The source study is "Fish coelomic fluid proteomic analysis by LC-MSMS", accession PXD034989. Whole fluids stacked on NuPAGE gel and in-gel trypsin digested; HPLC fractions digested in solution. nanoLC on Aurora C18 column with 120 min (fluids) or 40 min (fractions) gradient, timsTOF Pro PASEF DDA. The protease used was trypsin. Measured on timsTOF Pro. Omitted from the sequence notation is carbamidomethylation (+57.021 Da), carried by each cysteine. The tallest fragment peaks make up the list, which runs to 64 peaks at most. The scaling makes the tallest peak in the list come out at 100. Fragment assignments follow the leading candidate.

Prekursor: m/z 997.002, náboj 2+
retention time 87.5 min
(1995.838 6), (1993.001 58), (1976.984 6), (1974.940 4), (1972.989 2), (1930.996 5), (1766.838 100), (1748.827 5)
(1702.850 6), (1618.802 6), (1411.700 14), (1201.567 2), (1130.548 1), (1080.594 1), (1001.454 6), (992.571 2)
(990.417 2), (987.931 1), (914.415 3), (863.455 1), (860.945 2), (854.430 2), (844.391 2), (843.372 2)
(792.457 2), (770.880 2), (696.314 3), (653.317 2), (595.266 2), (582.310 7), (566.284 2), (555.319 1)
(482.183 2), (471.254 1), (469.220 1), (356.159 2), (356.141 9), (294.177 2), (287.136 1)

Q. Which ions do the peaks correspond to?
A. 356.141 -> internal PEE, 482.183 -> y3, 582.310 -> b5, 595.266 -> y4, 696.314 -> y5, 770.880 -> y13^2, 792.457 -> b7, 843.372 -> y6, 914.415 -> y7, 992.571 -> b9, 1001.454 -> y8, 1201.567 -> y10, 1411.700 -> y12, 1702.850 -> y15-CH4SO, 1748.827 -> y15-H2O, 1766.838 -> y15, 1993.001 -> precursor

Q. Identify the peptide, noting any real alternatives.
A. LLPEEPLSLSAFTLCM[Oxidation]R [very strong]